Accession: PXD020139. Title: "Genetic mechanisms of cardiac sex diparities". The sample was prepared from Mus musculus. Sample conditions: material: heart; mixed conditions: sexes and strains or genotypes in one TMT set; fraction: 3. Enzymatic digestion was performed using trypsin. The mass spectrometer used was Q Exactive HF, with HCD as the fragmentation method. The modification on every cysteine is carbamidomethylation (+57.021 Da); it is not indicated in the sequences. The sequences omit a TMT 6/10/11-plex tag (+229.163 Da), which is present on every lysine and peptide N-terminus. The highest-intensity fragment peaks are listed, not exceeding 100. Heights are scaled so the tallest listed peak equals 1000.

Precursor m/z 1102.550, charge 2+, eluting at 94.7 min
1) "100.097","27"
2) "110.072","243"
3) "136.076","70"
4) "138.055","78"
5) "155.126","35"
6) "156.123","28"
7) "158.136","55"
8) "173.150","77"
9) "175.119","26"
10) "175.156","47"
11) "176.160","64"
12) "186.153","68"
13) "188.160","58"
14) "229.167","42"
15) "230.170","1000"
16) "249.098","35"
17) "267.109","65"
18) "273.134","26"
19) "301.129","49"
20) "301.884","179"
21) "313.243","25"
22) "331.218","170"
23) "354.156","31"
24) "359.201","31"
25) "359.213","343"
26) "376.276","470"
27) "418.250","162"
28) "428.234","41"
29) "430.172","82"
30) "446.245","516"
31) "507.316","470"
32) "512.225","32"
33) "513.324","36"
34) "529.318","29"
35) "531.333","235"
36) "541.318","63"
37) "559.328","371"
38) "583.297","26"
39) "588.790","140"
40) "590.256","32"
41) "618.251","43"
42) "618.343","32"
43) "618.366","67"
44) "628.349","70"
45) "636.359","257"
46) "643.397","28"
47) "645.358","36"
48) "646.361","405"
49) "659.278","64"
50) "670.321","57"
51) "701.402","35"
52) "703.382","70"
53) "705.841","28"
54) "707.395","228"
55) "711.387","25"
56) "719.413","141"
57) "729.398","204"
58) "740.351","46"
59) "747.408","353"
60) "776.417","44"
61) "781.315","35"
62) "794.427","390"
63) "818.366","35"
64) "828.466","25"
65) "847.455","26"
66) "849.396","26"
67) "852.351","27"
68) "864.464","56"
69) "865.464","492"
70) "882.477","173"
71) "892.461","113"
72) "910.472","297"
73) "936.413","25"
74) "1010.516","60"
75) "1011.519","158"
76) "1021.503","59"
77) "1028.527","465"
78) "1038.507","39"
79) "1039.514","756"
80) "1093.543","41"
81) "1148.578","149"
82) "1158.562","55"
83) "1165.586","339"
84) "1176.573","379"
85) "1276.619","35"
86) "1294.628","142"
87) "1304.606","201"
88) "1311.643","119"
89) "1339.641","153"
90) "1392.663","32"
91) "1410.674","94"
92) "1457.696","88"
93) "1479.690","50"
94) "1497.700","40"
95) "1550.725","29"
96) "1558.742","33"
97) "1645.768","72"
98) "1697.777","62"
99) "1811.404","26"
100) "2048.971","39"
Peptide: ESLSTYEHYASAEMK [high]
Modifications: only the fixed ones; Chemical formula: C91[13C]8H152N20[15N]2O32S; Calculated mass: 2203.0873 Da; Bond coverage: 14 of 14; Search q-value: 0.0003; From protein: Titin (Ttn, A2ASS6); Location: 34312-34326; Measured neutral mass: 2203.085 Da
Assigned peaks:
immonium H 110.072
immonium Y 136.076
intact tag 230.170
internal EH-H2O 249.098
internal EH 267.109
internal HY-CO 273.134
internal HY 301.129
a1 331.218
b1 359.213
y1 376.276
a2 418.250
b2-H2O 428.234
internal YEH 430.172
b2 446.245
y2 507.316
a3 531.333
b3-H2O 541.318
b3 559.328
y8 2+ 583.297
b8 2+ 588.790
y3-H2O 618.343
a4 618.366
b4-H2O 628.349
y3 636.359
b4 646.361
b9 2+ 670.321
b10 2+ 705.841
y4 707.395
a5 719.413
b5-H2O 729.398
b11-H2O 2+ 740.351
b5 747.408
y5-H2O 776.417
y5 794.427
y6-H2O 847.455
b13 2+ 849.396
y6 865.464
a6 882.477
b6-H2O 892.461
b6 910.472
y7-H2O 1010.516
a7 1011.519
b7-H2O 1021.503
y7 1028.527
b7 1039.514
parent-H2O 2+ 1093.543
a8 1148.578
b8-H2O 1158.562
y8 1165.586
b8 1176.573
y9-H2O 1276.619
y9 1294.628
a9 1311.643
b9 1339.641
b10-H2O 1392.663
b10 1410.674
y10 1457.696
b11-H2O 1479.690
b11 1497.700
b12-H2O 1550.725
y11 1558.742
y12 1645.768
b13 1697.777